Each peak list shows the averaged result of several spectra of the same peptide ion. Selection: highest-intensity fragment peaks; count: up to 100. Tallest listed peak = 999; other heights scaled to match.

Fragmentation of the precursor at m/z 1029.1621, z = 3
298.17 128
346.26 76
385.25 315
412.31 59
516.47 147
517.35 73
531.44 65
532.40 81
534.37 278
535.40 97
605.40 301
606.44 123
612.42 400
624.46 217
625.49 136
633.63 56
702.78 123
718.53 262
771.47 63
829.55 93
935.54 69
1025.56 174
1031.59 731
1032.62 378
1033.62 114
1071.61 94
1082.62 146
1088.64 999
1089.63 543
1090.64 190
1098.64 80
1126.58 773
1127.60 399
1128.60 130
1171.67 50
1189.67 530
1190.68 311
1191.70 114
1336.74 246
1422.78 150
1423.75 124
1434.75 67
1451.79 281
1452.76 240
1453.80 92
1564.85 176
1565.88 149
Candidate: GVAADLSHC[+57.0215]NTPAQVLDFTGPSELANC[+57.0215]LK - 90%
PTMs: carbamidomethylation on C9 and carbamidomethylation on C27; Molecular formula: C131H209N37O45S2; Matched intensity: 78%; Bonds covered: 13 of 28; Order not shown by the fragments: G1-N10, A13-Q14, P21-E23, N26-K29
Identified fragments: y4 at 534.37; y5 at 605.40; y6 at 718.53; y9 at 1031.59; y9++ at 516.47; y10 at 1088.64; y11 at 1189.67; y12 at 1336.74; y13 at 1451.79; y14 at 1564.85; b10 at 1025.56; b11 at 1126.58; b12++ at 612.42; b14 at 1422.78; y7-H2O at 829.55; y10-NH3 at 1071.61; y11-H2O at 1171.67; y13-NH3 at 1434.75; a11 at 1098.64; y4 isotope at 535.40; y5 isotope at 606.44; y9 isotope at 1032.62; y10 isotope at 1089.63; b11 isotope at 1127.60; y11 isotope at 1190.68; b14 isotope at 1423.75; y13 isotope at 1452.76; y14 isotope at 1565.88

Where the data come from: Origin (species): Zea mays. Fragmentation by HCD. Fragments were measured at unit resolution, so match them within 0.5 m/z.